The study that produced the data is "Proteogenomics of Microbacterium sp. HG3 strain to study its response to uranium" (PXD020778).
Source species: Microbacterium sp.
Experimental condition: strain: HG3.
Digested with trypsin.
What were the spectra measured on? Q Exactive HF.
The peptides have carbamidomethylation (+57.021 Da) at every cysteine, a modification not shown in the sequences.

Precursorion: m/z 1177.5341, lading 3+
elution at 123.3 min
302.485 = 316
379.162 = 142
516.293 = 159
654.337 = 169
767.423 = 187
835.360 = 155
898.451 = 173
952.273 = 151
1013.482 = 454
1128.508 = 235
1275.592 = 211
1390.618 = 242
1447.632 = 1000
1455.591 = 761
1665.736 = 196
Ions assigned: 654.337 = y6, 767.423 = y7 +L, 898.451 = y8 +M, 1013.482 = y9 +D, 1128.508 = y10 +D, 1275.592 = y11 +F, 1390.618 = y12 +D, 1447.632 = y13 +G, 1455.591 = b13, 1665.736 = b15 +PL
Best match: DAGYDVADYRDVDPLFGTLGDFDDMLEAAHAR 90%
Modified residues: none
Elemental formula: C154H224N40O54S
Theoretical neutral mass: 3529.5732 Da
Error: +2.1 ppm
Bonds covered: 10 of 31
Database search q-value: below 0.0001
Precursor neutral mass: 3529.580 Da
Residues the ladder does not order: D1-D13, P14-L15, F16-L19, E27-R32